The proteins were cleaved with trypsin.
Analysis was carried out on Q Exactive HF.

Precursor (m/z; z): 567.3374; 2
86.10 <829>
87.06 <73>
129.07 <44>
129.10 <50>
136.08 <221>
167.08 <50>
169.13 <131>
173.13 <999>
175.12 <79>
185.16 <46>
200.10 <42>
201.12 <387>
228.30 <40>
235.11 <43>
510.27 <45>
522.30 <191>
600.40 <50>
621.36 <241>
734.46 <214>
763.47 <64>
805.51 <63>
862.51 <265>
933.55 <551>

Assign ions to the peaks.
175.12 [y1] | 522.30 [y4] | 621.36 [y5] | 734.46 [y6] | 862.51 [y8] | 933.55 [y9] | 201.12 [b2] | 173.13 [a2] | 129.07 [internal AG] | 200.10 [internal AGA] | 86.10 [imm L/I]

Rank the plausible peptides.
#1 SLAGALVSLFR, 99%

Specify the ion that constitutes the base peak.
That peak, m/z 173.13, is a2: the first 2 residues (SL), charge 1+, minus CO.

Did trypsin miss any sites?
No site was missed.

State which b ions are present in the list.
b2.